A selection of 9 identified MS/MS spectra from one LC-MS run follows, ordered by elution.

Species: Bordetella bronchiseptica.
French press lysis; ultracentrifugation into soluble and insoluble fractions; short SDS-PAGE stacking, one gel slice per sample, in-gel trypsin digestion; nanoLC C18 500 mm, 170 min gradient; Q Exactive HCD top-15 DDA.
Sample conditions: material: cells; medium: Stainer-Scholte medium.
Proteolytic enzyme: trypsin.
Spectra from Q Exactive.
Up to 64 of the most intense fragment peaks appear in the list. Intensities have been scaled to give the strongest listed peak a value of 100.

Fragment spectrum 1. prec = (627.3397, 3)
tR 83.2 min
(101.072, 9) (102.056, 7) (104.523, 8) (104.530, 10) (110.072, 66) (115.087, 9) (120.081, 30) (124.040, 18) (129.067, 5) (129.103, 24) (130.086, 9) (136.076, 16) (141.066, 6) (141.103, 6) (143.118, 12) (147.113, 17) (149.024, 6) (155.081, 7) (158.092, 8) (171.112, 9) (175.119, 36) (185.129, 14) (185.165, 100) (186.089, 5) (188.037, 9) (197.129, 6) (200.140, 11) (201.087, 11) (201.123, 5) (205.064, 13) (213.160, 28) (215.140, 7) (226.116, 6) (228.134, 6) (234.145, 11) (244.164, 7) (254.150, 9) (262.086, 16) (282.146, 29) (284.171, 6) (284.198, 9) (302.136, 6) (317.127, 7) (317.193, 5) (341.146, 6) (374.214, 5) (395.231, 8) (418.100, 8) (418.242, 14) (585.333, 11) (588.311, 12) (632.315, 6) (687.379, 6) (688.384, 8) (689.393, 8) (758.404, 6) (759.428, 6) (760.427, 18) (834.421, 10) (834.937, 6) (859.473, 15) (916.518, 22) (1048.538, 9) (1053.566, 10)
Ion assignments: y(1) +R at 175.119, y(3) +AA at 317.193, y(7) at 689.393, y(8) +A at 760.427, y(10) +GV at 916.518, y(11) +H at 1053.566, y(18)^2 at 834.421, b(2) +VI at 213.160, b(3) +A at 284.198, y(1)-NH3 at 158.092, b(4)-H2O at 395.231, a(2) at 185.165, GAG internal at 186.089, GVA internal at 228.134, AET internal at 302.136, imm. Q at 101.072, imm. E at 102.056, imm. H at 110.072
Matches:
- VIAETGAGQHGVATATVAAR [90%]

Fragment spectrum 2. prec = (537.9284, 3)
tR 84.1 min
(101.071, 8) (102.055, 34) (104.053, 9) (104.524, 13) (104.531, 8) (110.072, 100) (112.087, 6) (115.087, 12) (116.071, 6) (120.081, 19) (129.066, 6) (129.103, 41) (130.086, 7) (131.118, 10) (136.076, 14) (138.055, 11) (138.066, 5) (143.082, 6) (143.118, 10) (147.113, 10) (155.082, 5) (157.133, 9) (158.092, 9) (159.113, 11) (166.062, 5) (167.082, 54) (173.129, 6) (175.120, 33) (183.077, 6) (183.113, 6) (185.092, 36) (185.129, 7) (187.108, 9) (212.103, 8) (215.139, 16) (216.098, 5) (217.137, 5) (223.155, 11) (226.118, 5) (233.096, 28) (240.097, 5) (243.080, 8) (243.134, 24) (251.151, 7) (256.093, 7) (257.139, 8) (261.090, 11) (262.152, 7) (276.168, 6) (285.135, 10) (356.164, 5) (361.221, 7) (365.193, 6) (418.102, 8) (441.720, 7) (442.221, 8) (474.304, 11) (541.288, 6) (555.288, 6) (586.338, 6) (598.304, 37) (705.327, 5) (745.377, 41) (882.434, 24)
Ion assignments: y(1) +R at 175.120, y(2) +T at 276.168, y(4) +HQ at 541.288, y(5) +G at 598.304, y(6) +F at 745.377, y(7) +H at 882.434, y(7)^2 at 441.720, y(10)^2 +AGV at 555.288, b(2) +EM at 261.090, y(1)-NH3 at 158.092, b(2)-H2O at 243.080, b(3)-H2O at 356.164, a(1) at 102.055, a(2) at 233.096, AG internal at 129.066, LE-CO internal at 215.139, LE internal at 243.134, HF-CO internal at 257.139, HF internal at 285.135, AGVH internal at 365.193, imm. Q at 101.071, imm. M at 104.053, imm. H at 110.072, imm. R-NH3 at 112.087, imm. F at 120.081, y(7)^2+i at 442.221
Matches:
- EMLEAGVHFGHQTR [99%]

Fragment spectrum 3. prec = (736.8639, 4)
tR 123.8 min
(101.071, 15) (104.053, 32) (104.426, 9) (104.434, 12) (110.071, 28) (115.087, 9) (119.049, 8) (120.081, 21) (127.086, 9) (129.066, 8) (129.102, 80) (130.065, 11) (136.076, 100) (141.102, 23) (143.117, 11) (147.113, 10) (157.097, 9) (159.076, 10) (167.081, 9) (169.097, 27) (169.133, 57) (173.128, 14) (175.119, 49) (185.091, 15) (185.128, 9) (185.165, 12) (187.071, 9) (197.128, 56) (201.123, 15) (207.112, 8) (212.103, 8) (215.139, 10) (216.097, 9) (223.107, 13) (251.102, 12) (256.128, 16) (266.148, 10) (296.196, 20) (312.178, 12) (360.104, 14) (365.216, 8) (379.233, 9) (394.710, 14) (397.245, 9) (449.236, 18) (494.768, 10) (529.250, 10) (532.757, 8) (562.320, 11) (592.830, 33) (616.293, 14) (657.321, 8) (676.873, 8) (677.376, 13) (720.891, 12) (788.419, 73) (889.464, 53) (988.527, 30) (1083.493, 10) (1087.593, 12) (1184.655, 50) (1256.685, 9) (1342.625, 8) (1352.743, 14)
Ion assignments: y(1) +R at 175.119, y(2) +H at 312.178, y(3) +H at 449.236, y(4) +L at 562.320, y(6) +PE at 788.419, y(6)^2 at 394.710, y(7) +T at 889.464, y(8) +V at 988.527, y(8)^2 at 494.768, y(9) +V at 1087.593, y(10) +P at 1184.655, y(10)^2 at 592.830, y(12) +PA at 1352.743, y(12)^2 at 676.873, b(7) at 657.321, b(12) at 1083.493, b(5)-H2O^2 at 256.128, AG-CO internal at 101.071, AG internal at 129.066, PA-CO internal at 141.102, SP-CO internal at 157.097, TG internal at 159.076, SP-H2O internal at 167.081, PA internal at 169.097, PV-CO internal at 169.133, VT-CO internal at 173.128, SP internal at 185.091, DA internal at 187.071, PV internal at 197.128, VT internal at 201.123, PN internal at 212.103, NT internal at 216.097, YS-CO internal at 223.107, YS internal at 251.102, PAP internal at 266.148, PVV internal at 296.196, PAPV internal at 365.216, PVVT internal at 397.245, imm. M at 104.053, imm. H at 110.071, imm. Y at 136.076, y(12)^2+i at 677.376
Matches:
- LKDGDAGPNTGGMGAYSPAPVVTPELHHR [90%]

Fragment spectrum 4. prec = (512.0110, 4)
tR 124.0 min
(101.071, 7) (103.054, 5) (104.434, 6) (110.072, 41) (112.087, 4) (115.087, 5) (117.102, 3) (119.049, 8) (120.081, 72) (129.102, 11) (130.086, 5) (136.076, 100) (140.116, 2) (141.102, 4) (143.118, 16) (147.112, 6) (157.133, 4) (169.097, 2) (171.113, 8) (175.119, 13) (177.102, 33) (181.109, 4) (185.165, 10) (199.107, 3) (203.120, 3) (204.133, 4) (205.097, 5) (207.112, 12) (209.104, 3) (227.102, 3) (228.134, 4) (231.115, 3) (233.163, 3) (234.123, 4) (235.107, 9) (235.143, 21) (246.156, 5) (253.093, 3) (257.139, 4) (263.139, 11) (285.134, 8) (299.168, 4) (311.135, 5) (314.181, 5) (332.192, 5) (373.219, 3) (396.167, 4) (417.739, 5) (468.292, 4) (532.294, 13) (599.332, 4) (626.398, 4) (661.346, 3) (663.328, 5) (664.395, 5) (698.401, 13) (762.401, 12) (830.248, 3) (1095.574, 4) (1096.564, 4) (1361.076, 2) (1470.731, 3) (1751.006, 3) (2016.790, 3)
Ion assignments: y(1) +K at 147.112, y(2) +G at 204.133, y(3) +Q at 332.192, y(10) at 1095.574, b(2) +GF at 205.097, y(1)-H2O at 129.102, y(1)-NH3 at 130.086, y(3)-H2O at 314.181, a(2) at 177.102, AV-CO internal at 143.118, AV internal at 171.113, PE-CO internal at 199.107, YA-CO internal at 207.112, PE internal at 227.102, VQ internal at 228.134, YA internal at 235.107, FH-CO internal at 257.139, FH internal at 285.134, AVQ internal at 299.168, imm. Q at 101.071, imm. H at 110.072, imm. F at 120.081, imm. Y at 136.076
Matches:
- GFYAVQFHPEVTHTVQGK [90%]

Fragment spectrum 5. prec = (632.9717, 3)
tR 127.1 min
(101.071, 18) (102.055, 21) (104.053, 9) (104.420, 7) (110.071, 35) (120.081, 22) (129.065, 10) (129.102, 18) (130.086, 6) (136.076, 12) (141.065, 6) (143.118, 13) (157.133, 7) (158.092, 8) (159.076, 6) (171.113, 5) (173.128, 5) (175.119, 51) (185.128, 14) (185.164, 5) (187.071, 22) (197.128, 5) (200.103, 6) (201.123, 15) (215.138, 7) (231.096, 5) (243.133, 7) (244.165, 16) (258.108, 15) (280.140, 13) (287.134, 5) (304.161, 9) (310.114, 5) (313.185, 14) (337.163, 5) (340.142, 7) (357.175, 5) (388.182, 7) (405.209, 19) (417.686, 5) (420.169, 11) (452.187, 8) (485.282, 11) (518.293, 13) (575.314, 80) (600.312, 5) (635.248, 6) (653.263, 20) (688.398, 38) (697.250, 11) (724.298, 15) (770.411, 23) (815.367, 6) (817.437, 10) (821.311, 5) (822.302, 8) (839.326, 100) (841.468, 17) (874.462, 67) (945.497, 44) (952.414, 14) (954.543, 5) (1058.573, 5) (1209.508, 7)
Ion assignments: y(1) +R at 175.119, y(2) +E at 304.161, y(3) +T at 405.209, y(4) +I at 518.293, y(5) +G at 575.314, y(6) +L at 688.398, y(7) +E at 817.437, y(8) +G at 874.462, y(9) +A at 945.497, y(10) +I at 1058.573, b(3) +AAH at 280.140, b(4) +G at 337.163, b(5) +D at 452.187, b(7) +SN at 653.263, b(8) +A at 724.298, b(9) +D at 839.326, b(9)^2 at 420.169, b(10) +I at 952.414, b(13) +AGE at 1209.508, y(1)-NH3 at 158.092, y(2)-NH3 at 287.134, y(3)-NH3 at 388.182, b(7)-H2O at 635.248, b(9)-H2O at 821.311, b(9)-NH3 at 822.302, AG-CO internal at 101.071, AG internal at 129.065, LG-CO internal at 143.118, IA-CO internal at 157.133, AD-CO internal at 159.076, LG internal at 171.113, IA internal at 185.128, AD internal at 187.071, IT-H2O internal at 197.128, IT internal at 215.138, TE internal at 231.096, EL internal at 243.133, AGE internal at 258.108, HGD internal at 310.114, DIAG internal at 357.175, imm. E at 102.055, imm. H at 110.071
Matches:
- AAHGDSNADIAGELGITER [99%]

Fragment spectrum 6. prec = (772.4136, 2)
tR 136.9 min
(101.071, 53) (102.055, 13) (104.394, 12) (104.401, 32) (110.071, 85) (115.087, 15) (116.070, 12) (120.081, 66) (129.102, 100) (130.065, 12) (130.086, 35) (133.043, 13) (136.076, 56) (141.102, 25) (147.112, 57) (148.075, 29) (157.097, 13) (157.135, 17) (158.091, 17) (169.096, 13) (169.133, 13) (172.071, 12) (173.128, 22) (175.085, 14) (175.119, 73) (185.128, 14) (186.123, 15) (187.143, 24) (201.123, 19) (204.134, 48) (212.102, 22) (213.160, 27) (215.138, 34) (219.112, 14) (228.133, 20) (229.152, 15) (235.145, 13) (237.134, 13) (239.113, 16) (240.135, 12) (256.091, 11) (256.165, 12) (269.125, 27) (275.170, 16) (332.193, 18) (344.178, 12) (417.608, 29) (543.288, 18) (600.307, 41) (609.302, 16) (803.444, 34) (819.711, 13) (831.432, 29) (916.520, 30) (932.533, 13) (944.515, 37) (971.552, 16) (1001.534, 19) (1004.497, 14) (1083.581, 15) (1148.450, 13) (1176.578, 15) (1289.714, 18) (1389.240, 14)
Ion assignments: y(1) +K at 147.112, y(2) +G at 204.134, y(3) +A at 275.170, y(4) +G at 332.193, y(6) +PN at 543.288, y(7) +G at 600.307, b(7) at 831.432, b(8) +I at 944.515, b(9) +G at 1001.534, y(1)-H2O at 129.102, y(1)-NH3 at 130.086, y(2)-H2O at 186.123, a(8) at 916.520, GPN internal at 269.125, imm. E at 102.055, imm. F at 120.081
Matches:
- RDEVFAIIGPNGAGK [99%]

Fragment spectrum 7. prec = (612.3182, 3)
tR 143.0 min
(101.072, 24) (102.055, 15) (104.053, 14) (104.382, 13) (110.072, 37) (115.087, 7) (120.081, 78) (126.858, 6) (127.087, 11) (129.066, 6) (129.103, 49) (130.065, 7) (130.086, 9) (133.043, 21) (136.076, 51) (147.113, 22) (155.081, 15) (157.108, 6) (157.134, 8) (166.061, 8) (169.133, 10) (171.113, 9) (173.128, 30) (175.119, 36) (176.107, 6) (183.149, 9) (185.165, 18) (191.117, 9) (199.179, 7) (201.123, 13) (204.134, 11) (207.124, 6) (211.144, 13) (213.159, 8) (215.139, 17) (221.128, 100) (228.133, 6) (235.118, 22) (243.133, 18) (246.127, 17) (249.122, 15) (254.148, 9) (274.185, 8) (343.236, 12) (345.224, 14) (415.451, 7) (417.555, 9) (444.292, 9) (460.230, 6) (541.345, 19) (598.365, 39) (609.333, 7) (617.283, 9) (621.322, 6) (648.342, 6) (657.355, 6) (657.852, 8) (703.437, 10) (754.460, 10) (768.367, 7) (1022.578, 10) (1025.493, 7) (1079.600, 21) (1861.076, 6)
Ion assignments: y(1) +R at 175.119, y(2) +V at 274.185, y(3) +A at 345.224, y(4) +V at 444.292, y(5) +P at 541.345, y(6) +G at 598.365, y(8) +GV at 754.460, y(12) at 1022.578, y(13) +G at 1079.600, y(15)^2 +PH at 657.355, b(2) +TF at 249.122, y(1)-H2O at 157.108, a(2) at 221.128, PGV internal at 254.148, imm. H at 110.072, imm. F at 120.081, imm. C(cam) at 133.043, y(15)^2+i at 657.852
Matches:
- TFC(cam)IPHGGGGPGVGPVAVR [99%]

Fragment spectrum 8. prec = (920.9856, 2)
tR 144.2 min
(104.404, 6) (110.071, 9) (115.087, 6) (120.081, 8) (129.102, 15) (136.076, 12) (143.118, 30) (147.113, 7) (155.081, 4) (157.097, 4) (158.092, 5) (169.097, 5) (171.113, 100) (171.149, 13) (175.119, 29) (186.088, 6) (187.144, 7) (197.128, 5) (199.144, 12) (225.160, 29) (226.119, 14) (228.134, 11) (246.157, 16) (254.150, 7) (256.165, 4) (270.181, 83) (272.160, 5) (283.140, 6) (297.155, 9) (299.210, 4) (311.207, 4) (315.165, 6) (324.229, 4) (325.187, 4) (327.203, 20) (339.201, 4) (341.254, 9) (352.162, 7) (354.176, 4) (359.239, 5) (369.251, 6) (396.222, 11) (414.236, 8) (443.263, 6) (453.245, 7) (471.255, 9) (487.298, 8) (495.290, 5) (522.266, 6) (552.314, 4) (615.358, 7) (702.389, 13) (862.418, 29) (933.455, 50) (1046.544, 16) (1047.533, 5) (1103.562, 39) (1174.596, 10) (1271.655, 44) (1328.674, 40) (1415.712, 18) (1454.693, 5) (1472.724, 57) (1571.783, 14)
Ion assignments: y(1) +R at 175.119, y(2) +A at 246.157, y(3) +L at 359.239, y(4) +Q at 487.298, y(5) +Q at 615.358, y(6) +S at 702.389, y(7) +C(cam) at 862.418, y(8) +A at 933.455, y(9) +L at 1046.544, y(10) +G at 1103.562, y(11) +A at 1174.596, y(12) +P at 1271.655, y(13) +G at 1328.674, y(14) +S at 1415.712, y(15) +G at 1472.724, y(16) +V at 1571.783, b(2) +VA at 171.113, b(3) +V at 270.181, b(4) +V at 369.251, y(1)-NH3 at 158.092, b(6)-H2O at 495.290, b(7)-H2O at 552.314, a(2) at 143.118, a(4) at 341.254, VG-CO internal at 129.102, GP internal at 155.081, VG internal at 157.097, PA internal at 169.097, VV-CO internal at 171.149, VV internal at 199.144, GPA internal at 226.119, VVG internal at 256.165, GPAG internal at 283.140, AVVG internal at 327.203, PAGL internal at 339.201
Matches:
- VAVVGSGPAGLAC(cam)SQQLAR [99%]

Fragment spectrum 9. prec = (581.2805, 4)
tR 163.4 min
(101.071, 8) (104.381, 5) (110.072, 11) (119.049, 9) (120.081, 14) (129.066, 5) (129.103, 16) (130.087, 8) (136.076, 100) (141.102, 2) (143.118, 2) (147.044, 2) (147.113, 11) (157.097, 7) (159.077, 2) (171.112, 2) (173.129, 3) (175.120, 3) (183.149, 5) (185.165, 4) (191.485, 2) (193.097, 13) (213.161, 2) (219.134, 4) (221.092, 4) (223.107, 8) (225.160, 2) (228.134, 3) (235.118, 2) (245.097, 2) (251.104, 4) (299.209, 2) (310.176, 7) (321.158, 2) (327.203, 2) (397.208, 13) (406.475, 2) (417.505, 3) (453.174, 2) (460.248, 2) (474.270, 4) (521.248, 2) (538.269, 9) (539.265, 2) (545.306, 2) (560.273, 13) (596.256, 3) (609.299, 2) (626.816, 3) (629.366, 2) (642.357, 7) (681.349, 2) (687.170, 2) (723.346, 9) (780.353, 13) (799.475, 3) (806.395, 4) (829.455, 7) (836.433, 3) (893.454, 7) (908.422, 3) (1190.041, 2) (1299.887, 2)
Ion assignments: y(1) +K at 147.113, y(2) +Y at 310.176, y(3) +S at 397.208, y(4) +Y at 560.273, y(5) +Y at 723.346, y(6) +G at 780.353, y(8) +GA at 908.422, b(7) at 806.395, b(8)^2 +L at 460.248, y(1)-H2O at 129.103, y(1)-NH3 at 130.087, a(2) at 183.149, AG-CO internal at 101.071, AG internal at 129.066, GY-CO internal at 193.097, GY internal at 221.092, YS-CO internal at 223.107, PH internal at 235.118, YS internal at 251.104, imm. H at 110.072, imm. F at 120.081, imm. Y at 136.076
Matches:
- LPHSFSHLFAGGYGAGYYSYK [90%]
Looks chimeric with: GVLGLNAPM(ox)FK [z=2] - b(2) at 157.097, b(4) at 327.203, y(4) at 538.269, y(7) at 836.433, y(8) at 893.454